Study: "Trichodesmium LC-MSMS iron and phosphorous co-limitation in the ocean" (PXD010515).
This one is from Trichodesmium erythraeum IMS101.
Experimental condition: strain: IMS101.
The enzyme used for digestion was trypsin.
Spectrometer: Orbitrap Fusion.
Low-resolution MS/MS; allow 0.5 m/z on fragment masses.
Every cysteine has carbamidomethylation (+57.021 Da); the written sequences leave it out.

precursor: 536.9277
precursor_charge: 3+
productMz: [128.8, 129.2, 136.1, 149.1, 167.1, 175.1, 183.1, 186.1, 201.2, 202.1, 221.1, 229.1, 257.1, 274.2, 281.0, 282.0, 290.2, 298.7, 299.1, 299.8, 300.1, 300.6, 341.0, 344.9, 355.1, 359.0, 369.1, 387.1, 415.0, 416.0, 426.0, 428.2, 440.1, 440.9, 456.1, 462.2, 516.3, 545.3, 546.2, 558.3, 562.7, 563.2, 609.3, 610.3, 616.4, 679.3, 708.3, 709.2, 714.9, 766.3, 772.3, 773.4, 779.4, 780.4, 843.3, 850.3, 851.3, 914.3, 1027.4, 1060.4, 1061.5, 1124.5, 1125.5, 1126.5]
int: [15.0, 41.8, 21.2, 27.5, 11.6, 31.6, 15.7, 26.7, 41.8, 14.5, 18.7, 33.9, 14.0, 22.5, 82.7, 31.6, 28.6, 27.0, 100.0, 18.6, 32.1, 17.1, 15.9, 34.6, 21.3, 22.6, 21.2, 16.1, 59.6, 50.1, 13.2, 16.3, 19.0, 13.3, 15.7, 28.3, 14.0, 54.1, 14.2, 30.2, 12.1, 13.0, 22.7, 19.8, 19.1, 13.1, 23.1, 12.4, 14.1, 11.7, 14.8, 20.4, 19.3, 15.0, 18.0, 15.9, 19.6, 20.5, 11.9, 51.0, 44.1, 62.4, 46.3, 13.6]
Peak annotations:
136.1  imm Y
175.1  y1
201.2  a2
229.1  b2
290.2  y2
462.2  y4
562.7  y10(2+)
609.3  y5
766.3  b8
772.3  y6
843.3  y7
914.3  y8
1027.4  y9
1124.5  y10
1125.5  y10 iso1
Call: VEAGKPLAAYM[Oxidation]GDDR [confident]
Modifications: oxidation on M11
Formula: C68H109N19O24S
Theoretical neutral mass: 1607.7614 Da
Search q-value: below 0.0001
From protein: Twin-arginine translocation pathway signal (Tery_3845, Q10XY7)
Species: Trichodesmium erythraeum
Residues whose order the peaks leave open: V1-E2, A3-K5, G12-D13